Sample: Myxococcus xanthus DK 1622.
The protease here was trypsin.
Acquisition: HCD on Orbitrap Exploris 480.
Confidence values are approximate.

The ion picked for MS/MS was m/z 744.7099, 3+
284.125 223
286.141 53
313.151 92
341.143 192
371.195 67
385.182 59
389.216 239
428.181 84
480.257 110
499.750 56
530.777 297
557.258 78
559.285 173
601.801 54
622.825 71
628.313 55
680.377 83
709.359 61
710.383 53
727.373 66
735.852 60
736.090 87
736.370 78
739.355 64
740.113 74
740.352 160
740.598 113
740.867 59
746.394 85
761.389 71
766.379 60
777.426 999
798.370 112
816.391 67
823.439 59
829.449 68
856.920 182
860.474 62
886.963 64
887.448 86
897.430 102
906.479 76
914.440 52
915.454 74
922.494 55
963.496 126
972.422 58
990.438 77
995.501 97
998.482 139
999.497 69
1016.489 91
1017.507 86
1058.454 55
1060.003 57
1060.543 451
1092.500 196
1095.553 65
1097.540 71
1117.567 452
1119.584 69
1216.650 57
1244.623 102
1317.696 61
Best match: AAVEGETGTVTVGPGEPTVSAFR
How sure: 99%
Precursor error: +0.4 ppm; Matched intensity: 56%; Cleavages seen: 11 of 22; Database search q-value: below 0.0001; Protein's organism: Myxococcus xanthus; Order taken from the database: A1-E4, G5-E6, T7-V10, T18-V19, S20-R23
Peak identities:
480.257	y4
680.377	y6
777.426	y7
389.216	y7^2+
906.479	y8
963.496	y9
1060.543	y10
530.777	y10^2+
1117.567	y11
559.285	y11^2+
1216.650	y12
1317.696	y13
371.195	b4
557.258	b6
915.454	b10
1016.489	b11
798.370	b9-18
897.430	b10-18
998.482	b11-18
1097.540	b12-18
887.448	a10
284.125	int. PGE
286.141	int. VEG